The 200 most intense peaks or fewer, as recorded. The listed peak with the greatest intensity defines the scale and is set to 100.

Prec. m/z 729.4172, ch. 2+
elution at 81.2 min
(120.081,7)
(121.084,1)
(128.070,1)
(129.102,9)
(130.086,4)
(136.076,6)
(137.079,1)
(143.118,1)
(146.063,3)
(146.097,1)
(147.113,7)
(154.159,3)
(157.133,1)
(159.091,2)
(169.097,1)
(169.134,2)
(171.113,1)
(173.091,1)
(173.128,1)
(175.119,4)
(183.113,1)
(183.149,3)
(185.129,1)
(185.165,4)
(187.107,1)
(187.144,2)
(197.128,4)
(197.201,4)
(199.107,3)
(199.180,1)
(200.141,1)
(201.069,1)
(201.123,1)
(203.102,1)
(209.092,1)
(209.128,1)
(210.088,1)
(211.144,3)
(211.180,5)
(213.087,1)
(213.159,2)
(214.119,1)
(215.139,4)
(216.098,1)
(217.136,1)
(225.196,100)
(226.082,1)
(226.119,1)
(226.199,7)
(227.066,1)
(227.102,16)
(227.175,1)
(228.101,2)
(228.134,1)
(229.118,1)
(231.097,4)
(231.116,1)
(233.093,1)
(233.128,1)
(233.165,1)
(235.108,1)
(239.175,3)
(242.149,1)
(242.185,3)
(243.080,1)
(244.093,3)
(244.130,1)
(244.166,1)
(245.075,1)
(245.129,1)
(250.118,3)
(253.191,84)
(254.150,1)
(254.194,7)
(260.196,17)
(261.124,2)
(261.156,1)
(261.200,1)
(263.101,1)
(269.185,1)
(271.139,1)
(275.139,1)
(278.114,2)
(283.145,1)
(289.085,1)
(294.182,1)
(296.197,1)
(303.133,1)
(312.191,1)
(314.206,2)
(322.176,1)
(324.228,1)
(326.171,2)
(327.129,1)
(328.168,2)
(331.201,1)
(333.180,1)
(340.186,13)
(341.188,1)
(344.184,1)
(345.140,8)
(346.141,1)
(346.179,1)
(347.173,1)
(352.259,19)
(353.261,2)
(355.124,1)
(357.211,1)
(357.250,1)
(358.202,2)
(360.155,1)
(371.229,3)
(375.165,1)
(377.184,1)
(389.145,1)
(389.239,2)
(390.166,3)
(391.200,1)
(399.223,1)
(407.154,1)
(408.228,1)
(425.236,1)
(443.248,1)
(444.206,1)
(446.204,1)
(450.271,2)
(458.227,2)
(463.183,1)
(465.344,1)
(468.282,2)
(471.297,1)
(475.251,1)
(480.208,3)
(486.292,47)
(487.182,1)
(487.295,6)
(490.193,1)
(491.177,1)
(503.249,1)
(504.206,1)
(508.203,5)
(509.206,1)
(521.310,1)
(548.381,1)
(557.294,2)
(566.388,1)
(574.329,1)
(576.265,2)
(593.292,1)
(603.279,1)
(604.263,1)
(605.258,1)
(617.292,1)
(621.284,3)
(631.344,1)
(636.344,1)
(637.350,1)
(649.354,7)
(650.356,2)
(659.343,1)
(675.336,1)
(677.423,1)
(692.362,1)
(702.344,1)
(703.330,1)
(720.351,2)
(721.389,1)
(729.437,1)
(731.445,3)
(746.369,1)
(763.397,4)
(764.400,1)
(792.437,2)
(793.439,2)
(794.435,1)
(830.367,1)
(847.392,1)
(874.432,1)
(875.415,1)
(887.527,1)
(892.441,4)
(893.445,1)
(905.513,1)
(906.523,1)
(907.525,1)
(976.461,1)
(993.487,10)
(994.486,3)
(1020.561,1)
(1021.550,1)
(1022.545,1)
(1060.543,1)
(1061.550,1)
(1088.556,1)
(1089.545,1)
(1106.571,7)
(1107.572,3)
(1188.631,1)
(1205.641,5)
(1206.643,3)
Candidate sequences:
#1 (+26)-LLVITENYPELK [probable]
Calculated monoisotopic mass: 1456.8177 Da; Precursor mass error: +1.4 ppm; Intensity explained: 79%; Cleavages seen: 10 of 11; Protein: LemA family protein (TDE_0955, Q73P44); Species: Treponema denticola
Assigned peaks: {"129.10": "y1-H2O", "130.09": "y1-NH3", "136.08": "imm Y", "137.08": "imm Y 13C", "147.11": "y1", "185.17": "internal-LV-CO", "187.14": "internal-IT-CO", "197.13": "internal-IT-H2O", "199.11": "internal-PE-CO", "203.10": "internal-TE-CO", "209.09": "internal-PE-H2O", "213.09": "internal-TE-H2O", "213.16": "internal-LV", "215.14": "internal-IT", "216.10": "internal-EN-CO", "225.20": "a2", "226.08": "internal-EN-H2O", "226.20": "a2 13C", "227.10": "internal-PE", "231.10": "internal-TE", "233.13": "internal-YP-CO", "242.19": "y2-H2O", "244.09": "internal-EN", "250.12": "internal-NY-CO", "253.19": "b2", "254.19": "b2 13C", "260.20": "y2", "261.12": "internal-YP", "261.20": "y2 13C", "278.11": "internal-NY", "296.20": "internal-VIT-H2O", "314.21": "internal-VIT", "322.18": "internal-PEL-H2O", "326.17": "internal-ITE-H2O", "327.13": "internal-TEN-H2O", "340.19": "internal-PEL", "341.19": "internal-PEL 13C", "344.18": "internal-ITE", "345.14": "internal-TEN", "346.14": "internal-TEN 13C", "352.26": "b3", "353.26": "b3 13C", "371.23": "y3-H2O", "375.17": "internal-NYP", "389.15": "internal-ENY-H2O", "389.24": "y3", "390.17": "internal-YPE", "407.15": "internal-ENY", "443.25": "internal-VITE", "458.23": "internal-ITEN", "465.34": "b4", "468.28": "y4-H2O", "486.29": "y4", "487.30": "y4 13C", "503.25": "internal-YPEL", "504.21": "internal-ENYP", "508.20": "internal-TENY", "509.21": "internal-TENY 13C", "548.38": "b5-H2O", "566.39": "b5", "631.34": "y5-H2O", "649.35": "y5", "650.36": "y5 13C", "677.42": "b6-H2O", "746.37": "y6-NH3", "763.40": "y6", "764.40": "y6 13C", "874.43": "y7-H2O", "875.42": "y7-NH3", "892.44": "y7", "893.45": "y7 13C", "976.46": "y8-NH3", "993.49": "y8", "994.49": "y8 13C", "1088.56": "y9-H2O", "1089.55": "y9-NH3", "1106.57": "y9", "1107.57": "y9 13C", "1205.64": "y10", "1206.64": "y10 13C"}

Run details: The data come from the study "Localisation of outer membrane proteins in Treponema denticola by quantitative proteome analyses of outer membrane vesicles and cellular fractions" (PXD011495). The biological source of the sample is Treponema denticola ATCC 35405. Conditions of this sample: strain: ATCC 35405. Proteins were subjected to digestion with trypsin. The data come from Q Exactive.